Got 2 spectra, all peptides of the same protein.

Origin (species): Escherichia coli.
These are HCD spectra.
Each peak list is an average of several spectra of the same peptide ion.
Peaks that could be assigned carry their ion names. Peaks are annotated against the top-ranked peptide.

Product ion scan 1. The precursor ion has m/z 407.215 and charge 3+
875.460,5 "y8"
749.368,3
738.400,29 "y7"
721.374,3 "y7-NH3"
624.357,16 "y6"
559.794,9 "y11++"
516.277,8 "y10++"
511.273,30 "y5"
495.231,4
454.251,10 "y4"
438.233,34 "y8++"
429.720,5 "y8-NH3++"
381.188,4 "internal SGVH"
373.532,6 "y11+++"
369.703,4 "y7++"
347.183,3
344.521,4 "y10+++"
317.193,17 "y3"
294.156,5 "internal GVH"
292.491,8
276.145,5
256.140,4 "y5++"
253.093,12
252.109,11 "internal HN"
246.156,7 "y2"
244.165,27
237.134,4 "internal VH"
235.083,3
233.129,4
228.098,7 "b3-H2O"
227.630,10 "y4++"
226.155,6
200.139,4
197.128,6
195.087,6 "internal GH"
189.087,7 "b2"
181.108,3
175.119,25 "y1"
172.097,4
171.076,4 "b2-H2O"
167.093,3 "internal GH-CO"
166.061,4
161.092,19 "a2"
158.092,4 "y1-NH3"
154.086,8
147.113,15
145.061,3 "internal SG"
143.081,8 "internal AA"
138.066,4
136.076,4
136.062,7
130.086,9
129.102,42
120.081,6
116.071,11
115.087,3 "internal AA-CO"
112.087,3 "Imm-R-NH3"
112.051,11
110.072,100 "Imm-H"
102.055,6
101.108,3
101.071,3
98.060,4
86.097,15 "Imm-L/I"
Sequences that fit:
1. TSGVHNIGHAAR	firm

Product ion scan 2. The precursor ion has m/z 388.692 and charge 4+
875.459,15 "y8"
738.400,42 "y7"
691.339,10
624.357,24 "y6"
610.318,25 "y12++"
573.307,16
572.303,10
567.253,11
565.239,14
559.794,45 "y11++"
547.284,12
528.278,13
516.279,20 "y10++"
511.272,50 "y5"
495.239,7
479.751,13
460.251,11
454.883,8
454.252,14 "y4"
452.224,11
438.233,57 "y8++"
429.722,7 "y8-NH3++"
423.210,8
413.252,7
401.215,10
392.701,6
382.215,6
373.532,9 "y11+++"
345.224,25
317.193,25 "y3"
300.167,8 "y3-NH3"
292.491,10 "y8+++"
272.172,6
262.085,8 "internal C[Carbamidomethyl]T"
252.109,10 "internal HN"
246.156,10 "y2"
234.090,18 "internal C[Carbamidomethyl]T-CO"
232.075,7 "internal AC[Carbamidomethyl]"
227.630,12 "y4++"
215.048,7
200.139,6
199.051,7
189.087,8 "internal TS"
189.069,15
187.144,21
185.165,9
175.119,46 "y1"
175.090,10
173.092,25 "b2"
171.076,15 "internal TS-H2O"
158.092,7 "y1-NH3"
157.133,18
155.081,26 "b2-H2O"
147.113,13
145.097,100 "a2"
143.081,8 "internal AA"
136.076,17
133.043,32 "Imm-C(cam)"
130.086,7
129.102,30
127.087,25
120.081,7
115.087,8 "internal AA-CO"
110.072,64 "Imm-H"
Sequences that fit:
1. TAC[Carbamidomethyl]TSGVHNIGHAAR	firm

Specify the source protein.
3-oxoacyl-[acyl-carrier-protein] synthase 2 (fabF, P0AAI5).

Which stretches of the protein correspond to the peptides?
TACTSGVHNIGHAAR (162-176), TSGVHNIGHAAR (165-176).

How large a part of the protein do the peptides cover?
In residues: 15 of 413, or 4%.